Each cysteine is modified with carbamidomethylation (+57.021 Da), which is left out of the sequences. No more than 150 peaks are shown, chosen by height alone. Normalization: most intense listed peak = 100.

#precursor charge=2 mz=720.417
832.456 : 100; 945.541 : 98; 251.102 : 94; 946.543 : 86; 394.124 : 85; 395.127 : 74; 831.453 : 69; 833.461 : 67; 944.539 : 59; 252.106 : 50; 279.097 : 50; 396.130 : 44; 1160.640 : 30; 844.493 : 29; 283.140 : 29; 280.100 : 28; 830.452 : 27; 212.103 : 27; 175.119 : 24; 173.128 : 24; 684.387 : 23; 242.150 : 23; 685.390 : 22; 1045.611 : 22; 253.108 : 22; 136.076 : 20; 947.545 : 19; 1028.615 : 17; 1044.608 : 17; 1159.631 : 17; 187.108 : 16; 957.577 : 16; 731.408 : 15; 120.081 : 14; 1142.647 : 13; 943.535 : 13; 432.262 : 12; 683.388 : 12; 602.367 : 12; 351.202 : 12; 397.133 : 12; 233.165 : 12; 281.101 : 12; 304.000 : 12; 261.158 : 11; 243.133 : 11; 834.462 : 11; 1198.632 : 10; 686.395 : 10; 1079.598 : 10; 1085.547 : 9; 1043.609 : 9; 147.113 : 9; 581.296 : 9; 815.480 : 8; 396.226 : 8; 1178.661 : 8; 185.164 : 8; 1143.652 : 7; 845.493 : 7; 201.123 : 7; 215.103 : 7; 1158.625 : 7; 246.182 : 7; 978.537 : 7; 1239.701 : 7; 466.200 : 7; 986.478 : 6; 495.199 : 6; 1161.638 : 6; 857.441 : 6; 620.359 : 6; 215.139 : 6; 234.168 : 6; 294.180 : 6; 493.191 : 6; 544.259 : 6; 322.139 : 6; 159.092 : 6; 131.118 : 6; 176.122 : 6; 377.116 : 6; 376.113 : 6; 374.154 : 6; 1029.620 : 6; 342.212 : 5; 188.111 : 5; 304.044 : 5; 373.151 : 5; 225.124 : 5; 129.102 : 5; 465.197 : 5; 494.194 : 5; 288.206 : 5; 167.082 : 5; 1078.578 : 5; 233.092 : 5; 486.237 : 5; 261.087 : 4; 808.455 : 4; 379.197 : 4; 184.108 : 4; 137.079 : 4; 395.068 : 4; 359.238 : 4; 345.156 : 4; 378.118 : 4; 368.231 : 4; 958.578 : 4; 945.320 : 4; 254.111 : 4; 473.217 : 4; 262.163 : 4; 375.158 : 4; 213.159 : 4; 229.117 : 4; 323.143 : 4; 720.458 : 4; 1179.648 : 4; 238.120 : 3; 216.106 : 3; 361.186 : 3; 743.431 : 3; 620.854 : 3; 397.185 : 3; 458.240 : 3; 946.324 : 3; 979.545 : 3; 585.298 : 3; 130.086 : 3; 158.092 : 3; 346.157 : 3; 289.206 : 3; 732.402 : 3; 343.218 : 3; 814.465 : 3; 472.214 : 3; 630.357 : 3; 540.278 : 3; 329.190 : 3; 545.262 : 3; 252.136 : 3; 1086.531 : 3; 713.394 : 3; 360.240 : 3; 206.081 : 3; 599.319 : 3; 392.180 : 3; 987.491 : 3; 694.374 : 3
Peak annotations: 147.113 is y_1, 246.182 is y_2, 432.262 is y_3, 602.367 is y_5, 731.408 is y_6, 844.493 is y_7, 957.577 is y_8, 1028.615 is y_9, 1142.647 is y_10, 1239.701 is y_11, 620.359 is y_11²⁺, 201.123 is b_2, 129.102 is y_1-H2O, 130.086 is y_1-NH3, 713.394 is y_6-H2O, 173.128 is a_2, 159.092 is W immonium, 845.493 is y_7 M+1, 958.578 is y_8 M+1, 1029.620 is y_9 M+1, 1143.652 is y_10 M+1
Proposed sequence: SLPNALIEGLWVK (prob. 0.90)
Elemental formula: C68H110N16O18 | Matched intensity: 11% | Bonds covered: 10 of 12 | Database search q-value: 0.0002 | Precursor neutral mass: 1438.819 Da

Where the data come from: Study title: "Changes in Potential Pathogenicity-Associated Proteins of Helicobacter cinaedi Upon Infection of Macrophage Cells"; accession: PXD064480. The sample material stems from Helicobacter cinaedi CCUG 18818 = ATCC BAA-847. Proteome of Helicobacter cinaedi strain BAA-847 was profiled under standard culture conditions and after 24 h infection of M1-type macrophages derived from donor blood, to find proteins linked to pathogenicity and foam cell formation. The sample: strain: ATCC BAA-847. The digestion used trypsin. Acquired on Q Exactive HF.